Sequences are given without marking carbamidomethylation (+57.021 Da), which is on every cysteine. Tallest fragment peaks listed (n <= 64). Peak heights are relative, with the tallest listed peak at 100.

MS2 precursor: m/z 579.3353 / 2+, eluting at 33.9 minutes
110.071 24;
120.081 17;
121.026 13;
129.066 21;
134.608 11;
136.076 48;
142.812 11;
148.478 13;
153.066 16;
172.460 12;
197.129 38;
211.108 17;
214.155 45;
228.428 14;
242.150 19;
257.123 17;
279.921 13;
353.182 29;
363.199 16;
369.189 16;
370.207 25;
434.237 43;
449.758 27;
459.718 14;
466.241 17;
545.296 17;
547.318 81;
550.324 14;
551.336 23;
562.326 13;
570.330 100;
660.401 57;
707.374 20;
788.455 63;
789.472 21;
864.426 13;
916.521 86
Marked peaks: 363.199: y3, 434.237: y4, 547.318: y5, 660.401: y6, 788.455: y7, 916.521: y8, 242.150: b2, 370.207: b3, 449.758: y8-H2O²⁺, 353.182: b3-NH3, 214.155: a2, 570.330: p-H2O²⁺, 257.123: int. QQ
Match: QIQQILASTR [0.99]
Monoisotopic mass: 1156.6564 Da
Explained intensity: 58%
Measured neutral mass: 1156.656 Da
Cleavage: one end was not made by the enzyme
Order taken from the database: Q1-I2, S8-R10

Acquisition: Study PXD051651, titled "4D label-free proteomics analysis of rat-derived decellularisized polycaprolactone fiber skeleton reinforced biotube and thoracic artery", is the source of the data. This sample is of Rattus norvegicus origin. Experimental condition: material: decellularized polycaprolactone fiber reinforced biotube. Digestion protease: trypsin. MS instrument: Orbitrap Fusion | fragmentation: HCD.